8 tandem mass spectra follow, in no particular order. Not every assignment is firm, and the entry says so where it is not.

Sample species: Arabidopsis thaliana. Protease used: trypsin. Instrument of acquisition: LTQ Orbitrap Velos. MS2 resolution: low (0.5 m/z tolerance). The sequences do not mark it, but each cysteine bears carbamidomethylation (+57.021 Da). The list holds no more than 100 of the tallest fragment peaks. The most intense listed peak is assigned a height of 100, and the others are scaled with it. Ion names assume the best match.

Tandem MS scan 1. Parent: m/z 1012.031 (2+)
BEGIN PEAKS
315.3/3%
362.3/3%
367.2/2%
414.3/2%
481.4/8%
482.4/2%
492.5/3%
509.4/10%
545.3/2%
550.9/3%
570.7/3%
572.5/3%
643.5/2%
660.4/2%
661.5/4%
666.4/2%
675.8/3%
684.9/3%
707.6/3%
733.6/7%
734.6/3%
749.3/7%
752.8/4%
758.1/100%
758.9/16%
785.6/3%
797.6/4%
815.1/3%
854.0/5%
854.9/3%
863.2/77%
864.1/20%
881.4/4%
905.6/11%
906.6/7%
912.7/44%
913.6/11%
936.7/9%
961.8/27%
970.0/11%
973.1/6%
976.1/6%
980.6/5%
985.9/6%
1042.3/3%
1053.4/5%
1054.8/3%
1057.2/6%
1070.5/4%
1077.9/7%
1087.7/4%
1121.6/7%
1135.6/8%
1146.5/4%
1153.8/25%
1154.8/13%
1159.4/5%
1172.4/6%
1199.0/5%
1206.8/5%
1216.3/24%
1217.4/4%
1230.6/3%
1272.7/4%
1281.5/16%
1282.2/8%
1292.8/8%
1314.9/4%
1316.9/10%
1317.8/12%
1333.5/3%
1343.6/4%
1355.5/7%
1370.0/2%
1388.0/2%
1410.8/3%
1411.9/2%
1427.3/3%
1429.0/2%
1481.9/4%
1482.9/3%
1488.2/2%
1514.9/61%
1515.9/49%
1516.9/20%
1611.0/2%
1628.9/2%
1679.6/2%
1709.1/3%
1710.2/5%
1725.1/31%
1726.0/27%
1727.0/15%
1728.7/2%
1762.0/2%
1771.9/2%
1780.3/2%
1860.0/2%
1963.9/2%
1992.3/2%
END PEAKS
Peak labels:
315.3 y3
414.3 y4
570.7 y6
733.6 y7
905.6 y9
1153.8 y11
1316.9 y12
1514.9 y14
758.1 y14^2+
1725.1 y16
863.2 y16^2+
912.7 y17^2+
509.4 b5
707.6 b7
1709.1 b16
1135.6 y11-H2O
1611.0 y15-NH3
492.5 b5-NH3
1272.7 b12-H2O
1762.0 b17-H2O
1860.0 b18-NH3
481.4 a5
734.6 y7 isotope
906.6 y9 isotope
1154.8 y11 isotope
1515.9 y14 isotope
1726.0 y16 isotope
Peptide call: AQVPIPTYFTGDYGVVAPK
Confidence in the match: 99%

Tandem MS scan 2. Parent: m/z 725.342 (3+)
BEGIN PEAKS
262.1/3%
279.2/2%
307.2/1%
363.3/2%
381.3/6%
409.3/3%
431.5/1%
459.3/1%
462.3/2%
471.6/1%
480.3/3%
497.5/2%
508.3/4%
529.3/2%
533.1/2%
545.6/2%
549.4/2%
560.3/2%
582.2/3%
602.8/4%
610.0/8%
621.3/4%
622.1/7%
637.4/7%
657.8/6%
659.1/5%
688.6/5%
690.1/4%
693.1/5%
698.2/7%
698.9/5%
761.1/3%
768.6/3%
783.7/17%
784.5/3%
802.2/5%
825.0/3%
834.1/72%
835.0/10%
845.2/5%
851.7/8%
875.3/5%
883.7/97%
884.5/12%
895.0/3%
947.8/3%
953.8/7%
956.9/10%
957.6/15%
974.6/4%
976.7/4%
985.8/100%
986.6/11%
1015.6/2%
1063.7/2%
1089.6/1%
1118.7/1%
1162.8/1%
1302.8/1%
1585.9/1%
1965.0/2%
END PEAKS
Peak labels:
529.3 y9^2+
637.4 y11^2+
783.7 y13^2+
834.1 y14^2+
883.7 y15^2+
956.9 y16^2+
985.8 y17^2+
262.1 b3
409.3 b4
508.3 b5
693.1 y12-H2O^2+
825.0 y14-H2O^2+
976.7 y17-H2O^2+
381.3 a4
480.3 a5
Peptide call: GFGFVTYESEDM[+15.9949]VDHLLAK
Confidence in the match: 90%

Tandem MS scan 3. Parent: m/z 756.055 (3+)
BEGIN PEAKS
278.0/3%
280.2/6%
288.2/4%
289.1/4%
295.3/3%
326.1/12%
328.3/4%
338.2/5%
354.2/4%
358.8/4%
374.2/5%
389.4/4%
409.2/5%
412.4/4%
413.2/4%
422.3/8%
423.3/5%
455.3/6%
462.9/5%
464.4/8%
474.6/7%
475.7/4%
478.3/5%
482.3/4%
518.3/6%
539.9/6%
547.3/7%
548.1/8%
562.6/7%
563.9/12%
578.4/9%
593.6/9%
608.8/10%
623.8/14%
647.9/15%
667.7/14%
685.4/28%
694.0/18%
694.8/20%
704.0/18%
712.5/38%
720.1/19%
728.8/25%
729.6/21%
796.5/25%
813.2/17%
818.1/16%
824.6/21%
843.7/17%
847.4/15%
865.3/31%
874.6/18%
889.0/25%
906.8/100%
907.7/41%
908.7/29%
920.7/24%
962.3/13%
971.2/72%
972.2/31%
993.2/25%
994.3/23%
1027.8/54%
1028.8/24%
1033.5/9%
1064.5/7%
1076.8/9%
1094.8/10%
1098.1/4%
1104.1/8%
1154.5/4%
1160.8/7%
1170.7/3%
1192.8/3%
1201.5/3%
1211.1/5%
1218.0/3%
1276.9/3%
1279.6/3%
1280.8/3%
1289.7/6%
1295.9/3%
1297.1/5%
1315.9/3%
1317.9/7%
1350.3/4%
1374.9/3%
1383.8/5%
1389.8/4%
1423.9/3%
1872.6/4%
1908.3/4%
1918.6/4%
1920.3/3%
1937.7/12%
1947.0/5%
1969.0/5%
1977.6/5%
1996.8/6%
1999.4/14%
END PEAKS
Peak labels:
409.2 y3
328.3 y5^2+
712.5 y13^2+
906.8 y16^2+
971.2 y17^2+
647.9 y17^3+
1027.8 y18^2+
685.4 y18^3+
326.1 b3
843.7 b7
422.3 b7^2+
593.6 b11^2+
1064.5 y9-NH3
667.7 y12-H2O^2+
920.7 b17-H2O^2+
Peptide call: IVLKEMEAGDVQPNSFVFSR
Confidence in the match: 65%
Runners-up: none of these 35%

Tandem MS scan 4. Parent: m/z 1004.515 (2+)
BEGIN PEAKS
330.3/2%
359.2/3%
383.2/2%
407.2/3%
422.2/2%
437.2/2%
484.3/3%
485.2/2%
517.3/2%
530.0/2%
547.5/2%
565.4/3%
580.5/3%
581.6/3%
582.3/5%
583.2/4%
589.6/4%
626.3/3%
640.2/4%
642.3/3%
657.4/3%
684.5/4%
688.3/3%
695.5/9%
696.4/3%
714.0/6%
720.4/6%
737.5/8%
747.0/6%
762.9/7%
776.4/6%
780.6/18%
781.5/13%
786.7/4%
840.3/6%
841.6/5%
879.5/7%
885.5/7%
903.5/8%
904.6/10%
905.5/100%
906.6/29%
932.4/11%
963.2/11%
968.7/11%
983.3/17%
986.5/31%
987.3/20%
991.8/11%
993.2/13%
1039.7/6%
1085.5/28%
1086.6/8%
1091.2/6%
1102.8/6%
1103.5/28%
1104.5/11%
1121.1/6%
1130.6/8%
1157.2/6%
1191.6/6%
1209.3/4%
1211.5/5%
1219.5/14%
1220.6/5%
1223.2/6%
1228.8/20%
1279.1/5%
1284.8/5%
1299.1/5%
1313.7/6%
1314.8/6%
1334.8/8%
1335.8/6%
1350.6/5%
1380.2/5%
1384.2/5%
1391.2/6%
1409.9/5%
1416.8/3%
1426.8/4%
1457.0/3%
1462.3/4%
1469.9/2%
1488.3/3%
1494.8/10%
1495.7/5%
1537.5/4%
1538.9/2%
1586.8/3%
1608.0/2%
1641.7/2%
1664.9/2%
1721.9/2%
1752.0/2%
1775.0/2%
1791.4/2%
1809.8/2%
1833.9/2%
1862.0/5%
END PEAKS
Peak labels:
422.2 y3
582.3 y4
695.5 y5
905.5 y7
1219.5 y10
1334.8 y11
1494.8 y12
904.6 y15^2+
1103.5 b10
1313.7 b12
1426.8 b13
1586.8 b14
1862.0 b16
565.4 y4-NH3
383.2 b4-H2O
986.5 b9-H2O
1085.5 b10-H2O
1409.9 b13-NH3
696.4 y5 isotope
906.6 y7 isotope
987.3 b9-H2O isotope
1104.5 b10 isotope
1220.6 y10 isotope
1314.8 b12 isotope
1335.8 y11 isotope
1495.7 y12 isotope
Peptide call: SISLLCDSQVPLLCFQK
Confidence in the match: 99%

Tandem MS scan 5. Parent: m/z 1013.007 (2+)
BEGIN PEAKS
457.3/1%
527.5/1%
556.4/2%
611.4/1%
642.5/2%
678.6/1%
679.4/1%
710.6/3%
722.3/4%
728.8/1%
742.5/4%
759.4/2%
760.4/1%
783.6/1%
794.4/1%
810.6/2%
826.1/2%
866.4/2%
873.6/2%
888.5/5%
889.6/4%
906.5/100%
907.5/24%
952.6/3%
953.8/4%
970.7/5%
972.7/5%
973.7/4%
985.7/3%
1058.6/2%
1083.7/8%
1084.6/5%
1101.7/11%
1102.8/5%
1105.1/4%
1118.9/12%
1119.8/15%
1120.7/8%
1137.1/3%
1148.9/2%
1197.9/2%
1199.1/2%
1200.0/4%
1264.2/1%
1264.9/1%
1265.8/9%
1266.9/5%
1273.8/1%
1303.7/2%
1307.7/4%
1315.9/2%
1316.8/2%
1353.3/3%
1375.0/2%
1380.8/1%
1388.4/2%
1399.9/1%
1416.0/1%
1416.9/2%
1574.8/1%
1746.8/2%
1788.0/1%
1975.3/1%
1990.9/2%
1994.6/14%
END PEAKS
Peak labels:
906.5 y8
1118.9 y10
1265.8 y11
1119.8 b10
888.5 y8-H2O
742.5 b7-H2O
1101.7 b10-H2O or y10-NH3
1120.7 b10 isotope
1266.9 y11 isotope
Peptide call: LDDTTTLFLVPPSDFSEK
Confidence in the match: 60%
Runners-up: none of these 40%

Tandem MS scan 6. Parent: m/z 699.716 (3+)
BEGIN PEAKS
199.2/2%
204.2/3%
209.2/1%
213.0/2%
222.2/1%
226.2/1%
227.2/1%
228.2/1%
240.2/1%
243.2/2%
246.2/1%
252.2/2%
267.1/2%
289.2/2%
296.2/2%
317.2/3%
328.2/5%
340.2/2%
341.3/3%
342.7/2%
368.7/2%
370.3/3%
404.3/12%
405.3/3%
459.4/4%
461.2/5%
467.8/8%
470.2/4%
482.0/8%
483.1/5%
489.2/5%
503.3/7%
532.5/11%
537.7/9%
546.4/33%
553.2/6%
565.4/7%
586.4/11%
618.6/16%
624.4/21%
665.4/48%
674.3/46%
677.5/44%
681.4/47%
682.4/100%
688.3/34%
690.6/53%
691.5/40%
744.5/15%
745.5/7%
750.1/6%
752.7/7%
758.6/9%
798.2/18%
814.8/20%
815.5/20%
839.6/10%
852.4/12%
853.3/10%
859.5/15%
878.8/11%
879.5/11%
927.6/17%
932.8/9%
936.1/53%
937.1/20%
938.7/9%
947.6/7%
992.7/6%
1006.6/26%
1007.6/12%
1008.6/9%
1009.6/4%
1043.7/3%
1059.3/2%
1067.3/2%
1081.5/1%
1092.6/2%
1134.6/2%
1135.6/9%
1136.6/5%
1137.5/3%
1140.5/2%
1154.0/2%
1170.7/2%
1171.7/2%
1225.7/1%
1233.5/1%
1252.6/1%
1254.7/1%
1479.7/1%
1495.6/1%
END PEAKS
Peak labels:
204.2 y2
317.2 y3
404.3 y4
503.3 y5
744.5 y7
859.5 y8
1006.6 y9
1135.6 y10
758.6 y13^2+
814.8 y14^2+
878.8 y15^2+
586.4 y15^3+
936.1 y16^2+
624.4 y16^3+
992.7 y17^2+
341.3 b3
482.0 b8^2+
546.4 b9^2+
677.5 b11^2+
798.2 b13^2+
532.5 b13^3+
947.6 b16^2+
618.6 y16-H2O^3+
938.7 b16-H2O^2+
405.3 y4 isotope
745.5 y7 isotope
1007.6 y9 isotope
1136.6 y10 isotope
Peptide call: LLNKIENHEFDQLVSIGK
Confidence in the match: 99%

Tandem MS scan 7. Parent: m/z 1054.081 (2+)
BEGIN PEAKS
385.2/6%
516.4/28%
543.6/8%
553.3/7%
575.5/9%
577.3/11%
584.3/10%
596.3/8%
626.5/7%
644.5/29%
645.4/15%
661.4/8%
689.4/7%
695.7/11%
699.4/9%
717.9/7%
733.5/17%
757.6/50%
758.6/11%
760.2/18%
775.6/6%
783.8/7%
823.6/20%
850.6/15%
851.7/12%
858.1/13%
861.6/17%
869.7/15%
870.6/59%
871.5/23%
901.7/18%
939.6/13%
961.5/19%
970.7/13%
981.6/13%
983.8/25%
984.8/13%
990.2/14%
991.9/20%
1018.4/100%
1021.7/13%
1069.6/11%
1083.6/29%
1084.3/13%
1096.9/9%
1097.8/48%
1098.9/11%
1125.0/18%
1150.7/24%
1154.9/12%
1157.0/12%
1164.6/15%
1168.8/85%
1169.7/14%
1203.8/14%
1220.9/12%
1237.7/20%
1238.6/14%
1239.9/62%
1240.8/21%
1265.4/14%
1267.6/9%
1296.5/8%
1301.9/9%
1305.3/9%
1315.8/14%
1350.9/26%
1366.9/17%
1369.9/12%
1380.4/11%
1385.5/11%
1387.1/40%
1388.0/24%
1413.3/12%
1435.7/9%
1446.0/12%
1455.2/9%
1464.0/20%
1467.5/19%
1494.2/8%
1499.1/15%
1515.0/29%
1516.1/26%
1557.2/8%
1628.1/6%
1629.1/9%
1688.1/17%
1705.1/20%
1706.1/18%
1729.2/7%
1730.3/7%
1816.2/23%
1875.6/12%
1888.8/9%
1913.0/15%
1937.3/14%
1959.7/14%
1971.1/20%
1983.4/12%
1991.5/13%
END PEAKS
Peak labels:
516.4 y4
644.5 y5
757.6 y6
870.6 y7
983.8 y8
1097.8 y9
1168.8 y10
1239.9 y11
1387.1 y12
1515.0 y13
1628.1 y14
1729.2 y15
1816.2 y16
939.6 b8
1237.7 b11
1350.9 b12
1464.0 b13
1705.1 b15
626.5 y5-H2O
1369.9 y12-NH3
575.5 b5-H2O
850.6 b7-H2O
1446.0 b13-H2O
645.4 y5 isotope
758.6 y6 isotope
871.5 y7 isotope
984.8 y8 isotope
1098.9 y9 isotope
1169.7 y10 isotope
1238.6 b11 isotope
1240.8 y11 isotope
1388.0 y12 isotope
1516.1 y13 isotope
1706.1 b15 isotope
1730.3 y15 isotope
Peptide call: YQSTLQFAANLLLQIQQK
Confidence in the match: 99%

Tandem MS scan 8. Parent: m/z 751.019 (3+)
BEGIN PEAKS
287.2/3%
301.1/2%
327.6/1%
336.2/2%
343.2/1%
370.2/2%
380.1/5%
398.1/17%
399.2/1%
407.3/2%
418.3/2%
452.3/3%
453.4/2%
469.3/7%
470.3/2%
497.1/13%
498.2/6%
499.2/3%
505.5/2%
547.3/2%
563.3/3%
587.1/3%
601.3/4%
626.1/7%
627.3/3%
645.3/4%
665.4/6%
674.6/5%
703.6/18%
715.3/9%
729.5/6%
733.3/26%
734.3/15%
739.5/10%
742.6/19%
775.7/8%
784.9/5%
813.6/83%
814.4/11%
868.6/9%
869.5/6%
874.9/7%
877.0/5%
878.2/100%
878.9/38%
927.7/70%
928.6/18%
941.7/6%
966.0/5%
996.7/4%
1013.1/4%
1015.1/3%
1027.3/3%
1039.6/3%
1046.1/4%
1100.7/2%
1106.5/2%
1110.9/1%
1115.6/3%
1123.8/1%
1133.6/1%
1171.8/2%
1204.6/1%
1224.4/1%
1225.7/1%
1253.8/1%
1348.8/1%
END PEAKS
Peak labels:
601.3 y11^2+
703.6 y13^2+
784.9 y14^2+
813.6 y15^2+
878.2 y16^2+
927.7 y17^2+
398.1 b4
497.1 b5
626.1 b6
380.1 b4-H2O
399.2 b4 isotope
Peptide call: [-17.0265]-QTGQVEGYGFIEFASHAAAER
Confidence in the match: 90%